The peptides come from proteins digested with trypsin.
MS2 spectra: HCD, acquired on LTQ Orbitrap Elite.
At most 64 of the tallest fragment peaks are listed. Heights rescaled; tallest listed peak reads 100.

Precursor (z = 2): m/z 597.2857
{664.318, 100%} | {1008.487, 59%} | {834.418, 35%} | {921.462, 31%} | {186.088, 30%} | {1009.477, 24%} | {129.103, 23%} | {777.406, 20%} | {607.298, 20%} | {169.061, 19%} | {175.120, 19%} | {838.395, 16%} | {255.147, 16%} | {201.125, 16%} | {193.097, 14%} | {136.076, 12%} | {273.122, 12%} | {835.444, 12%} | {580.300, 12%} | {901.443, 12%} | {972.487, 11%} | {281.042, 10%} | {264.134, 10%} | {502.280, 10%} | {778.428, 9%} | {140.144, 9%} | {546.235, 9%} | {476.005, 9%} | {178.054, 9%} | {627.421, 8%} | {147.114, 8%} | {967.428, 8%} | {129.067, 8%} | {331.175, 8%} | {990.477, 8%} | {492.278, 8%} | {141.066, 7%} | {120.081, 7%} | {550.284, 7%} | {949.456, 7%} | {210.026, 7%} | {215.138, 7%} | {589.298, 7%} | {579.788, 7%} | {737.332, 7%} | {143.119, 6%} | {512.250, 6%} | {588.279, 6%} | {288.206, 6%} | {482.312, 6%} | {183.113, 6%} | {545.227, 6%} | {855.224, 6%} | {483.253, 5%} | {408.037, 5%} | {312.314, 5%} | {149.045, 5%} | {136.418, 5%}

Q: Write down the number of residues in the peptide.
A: Length: 14 residues.

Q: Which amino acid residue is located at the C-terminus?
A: Arginine, R.

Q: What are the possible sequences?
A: GQSSGLGGGGGGFR
Probability correct: 99%

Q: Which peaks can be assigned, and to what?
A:
m/z 664.318: y8
m/z 1008.487: y12
m/z 834.418: y10
m/z 921.462: y11
m/z 186.088: b2
m/z 777.406: y9
m/z 607.298: y7
m/z 169.061: b2-NH3
m/z 175.120: y1
m/z 273.122: b3
m/z 990.477: y12-H2O
m/z 120.081: Imm-F
m/z 550.284: y6
m/z 512.250: b6-H2O
m/z 588.279: precursor-H2O++

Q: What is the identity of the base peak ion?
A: The ion y8 accounts for m/z 664.318: the last 8 residues (GGGGGGFR), charge 1+.